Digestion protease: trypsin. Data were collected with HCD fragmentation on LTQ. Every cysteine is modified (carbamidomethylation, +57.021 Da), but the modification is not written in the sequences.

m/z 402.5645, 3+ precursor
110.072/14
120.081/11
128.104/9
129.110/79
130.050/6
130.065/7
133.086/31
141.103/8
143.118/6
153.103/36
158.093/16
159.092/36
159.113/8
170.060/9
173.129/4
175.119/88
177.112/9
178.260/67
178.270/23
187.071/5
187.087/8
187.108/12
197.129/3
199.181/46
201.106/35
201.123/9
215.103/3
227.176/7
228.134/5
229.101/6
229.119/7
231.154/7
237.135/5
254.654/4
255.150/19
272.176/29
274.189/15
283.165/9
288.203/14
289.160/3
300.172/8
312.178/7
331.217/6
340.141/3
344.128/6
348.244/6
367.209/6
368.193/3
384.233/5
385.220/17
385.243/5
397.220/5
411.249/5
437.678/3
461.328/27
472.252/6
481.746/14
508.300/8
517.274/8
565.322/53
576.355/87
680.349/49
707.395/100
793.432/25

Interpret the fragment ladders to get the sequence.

A precursor at m/z 402.5645 with charge 3+ means a neutral mass of 1204.672 Da.

y series | from C-terminus | start H2O + H+ (19.018):
y1 175.119: +156.101 = R
y2 312.178: +137.059 = H
y3 411.249: +99.071 = V
y4 508.300: +97.051 = P
y5 565.322: +57.022 = G
y6 680.349: +115.027 = D
y7 793.432: +113.083 = L/I
Going from the last y ion to the whole peptide (MH+): 412.25 = a gap (residues unknown)

Together the steps give [412.25]LDGPVHR, with each open stretch written as its mass. L stands for leucine or isoleucine, which have the same mass.

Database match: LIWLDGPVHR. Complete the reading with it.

LIW accounts for the 412.25 gap (calc. 412.247).
Whole peptide: calculated 1204.672 Da, measured 1204.672.

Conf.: confident, 99%
Matched peaks:
m/z 175.119: y1 +R
m/z 312.178: y2 +H
m/z 411.249: y3 +V
m/z 508.300: y4 +P
m/z 254.654: y4++
m/z 565.322: y5 +G
m/z 283.165: y5++
m/z 680.349: y6 +D
m/z 793.432: y7 +L
m/z 397.220: y7++
m/z 227.176: b2 +LI
m/z 158.093: y1-NH3
m/z 481.746: y8-NH3++
m/z 199.181: a2
m/z 110.072: imm. H
m/z 159.092: imm. W